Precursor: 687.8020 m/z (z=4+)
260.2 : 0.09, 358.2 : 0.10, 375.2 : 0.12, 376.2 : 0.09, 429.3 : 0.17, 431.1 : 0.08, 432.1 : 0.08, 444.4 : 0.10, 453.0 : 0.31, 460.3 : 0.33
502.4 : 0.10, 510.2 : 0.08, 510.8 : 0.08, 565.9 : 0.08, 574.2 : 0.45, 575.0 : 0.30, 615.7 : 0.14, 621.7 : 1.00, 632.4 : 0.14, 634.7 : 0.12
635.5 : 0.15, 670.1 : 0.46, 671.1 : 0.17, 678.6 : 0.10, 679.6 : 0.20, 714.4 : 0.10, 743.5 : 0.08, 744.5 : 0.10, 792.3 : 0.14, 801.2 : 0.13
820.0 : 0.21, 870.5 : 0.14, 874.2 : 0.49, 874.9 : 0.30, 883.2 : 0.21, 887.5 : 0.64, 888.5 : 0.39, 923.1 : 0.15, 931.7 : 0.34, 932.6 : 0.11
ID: KYDEITHPPSTTDDEN[Deamidated]GDKNDNGGK, probability 60% or KYDEITHPPSTTDDENGDKNDN[Deamidated]GGK, probability 25% or KYDEITHPPSTTDDENGDKN[Deamidated]DNGGK, probability 5%
The site of the modification is ambiguous.
Protein match: SWI/SNF complex subunit SWI3 (SWI3, P32591)
Species: Saccharomyces cerevisiae
Annotated peaks (top candidate): y4+ (375.2) | y9++ (453.0) | y10++ (510.2) | y12++ (632.4) | y13+++ (460.3) | y17++ (883.2) | y18++ (931.7) | y18+++ (621.7) | y23+++ (820.0) | y24+++ (874.2) | b7+ (887.5) | b7++ (444.4) | b11++ (635.5) | b13++ (743.5) | b14++ (801.2) | b16++ (923.1) | y4-NH3+ (358.2) | y7-H2O+ (714.4) | y11-H2O++ (565.9) | b7-NH3+ (870.5) | b7+ M+1 (888.5)

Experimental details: In terms of species, the sample is from Saccharomyces cerevisiae. The peptides come from proteins digested with trypsin. The mass spectrometer used for acquisition was Orbitrap Fusion. The fragment scans are low resolution (about ±0.5 m/z).